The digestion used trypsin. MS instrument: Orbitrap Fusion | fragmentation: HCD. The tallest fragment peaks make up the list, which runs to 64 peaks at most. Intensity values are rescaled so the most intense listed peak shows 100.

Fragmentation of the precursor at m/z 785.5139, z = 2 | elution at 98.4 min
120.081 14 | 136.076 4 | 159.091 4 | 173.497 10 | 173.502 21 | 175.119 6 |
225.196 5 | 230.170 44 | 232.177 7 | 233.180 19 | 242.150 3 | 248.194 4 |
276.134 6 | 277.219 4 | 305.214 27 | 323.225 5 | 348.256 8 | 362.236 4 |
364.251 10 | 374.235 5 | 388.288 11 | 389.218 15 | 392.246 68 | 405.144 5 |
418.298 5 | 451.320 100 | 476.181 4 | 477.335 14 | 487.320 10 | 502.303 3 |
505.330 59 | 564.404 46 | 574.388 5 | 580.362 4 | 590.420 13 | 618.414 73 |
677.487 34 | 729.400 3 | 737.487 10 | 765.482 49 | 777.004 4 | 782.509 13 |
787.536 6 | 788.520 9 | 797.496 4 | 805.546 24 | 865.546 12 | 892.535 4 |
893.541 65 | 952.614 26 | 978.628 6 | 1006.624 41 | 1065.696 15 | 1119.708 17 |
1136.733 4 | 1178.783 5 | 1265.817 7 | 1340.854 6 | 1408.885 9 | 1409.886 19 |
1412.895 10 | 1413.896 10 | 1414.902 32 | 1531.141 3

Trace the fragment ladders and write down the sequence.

Since the precursor at m/z 785.5139 has charge 2+, its neutral mass is 1569.013 Da.

y ions: C-terminus first, starting mass water plus a proton (19.018):
y1 451.320: +432.302 = K(+304.21)
y2 564.404: +113.084 = L/I
y3 677.487: +113.083 = L/I
y4 805.546: +128.059 = Q
y5 952.614: +147.068 = F
y6 1065.696: +113.082 = L/I
y7 1178.783: +113.087 = L/I
Subtracting the last y ion from MH+: 391.24 = S with the terminal +304.21

b ions, from the N-terminus, starting at a proton (1.007):
b1 392.246: +391.239 = S with the terminal +304.21
b2 505.330: +113.084 = L/I
b3 618.414: +113.084 = L/I
b4 765.482: +147.068 = F
b5 893.541: +128.059 = Q
b6 1006.624: +113.083 = L/I
b7 1119.708: +113.084 = L/I
Last b ion to whole peptide (MH+, less water): 432.30 = K(+304.21)

Matched to [TMTpro]-SLLFQLLK[TMTpro], 1569.015 Da calc. The masses do not tell L from I, so that choice is not read from the ladders.

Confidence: 0.99
Fragment ions:
451.32  y1+
618.41  b3+
392.25  b1+
893.54  b5+
505.33  b2+
765.48  b4+
564.40  y2+
1006.62  b6+
677.49  y3+
305.21  cleaved tag
952.61  y5+
805.55  y4+
1119.71  b7+
389.22  internal LFQ
1065.70  y6+
477.34  a2+
120.08  Imm-F
590.42  a3+
865.55  a5+
487.32  b2-H2O+
737.49  a4+
364.25  a1+
788.52  y4-NH3+
978.63  a6+
787.54  y4-H2O+
276.13  internal FQ
1178.78  y7+
777.00  precursor-NH3++
242.15  internal QL
502.30  internal LLFQ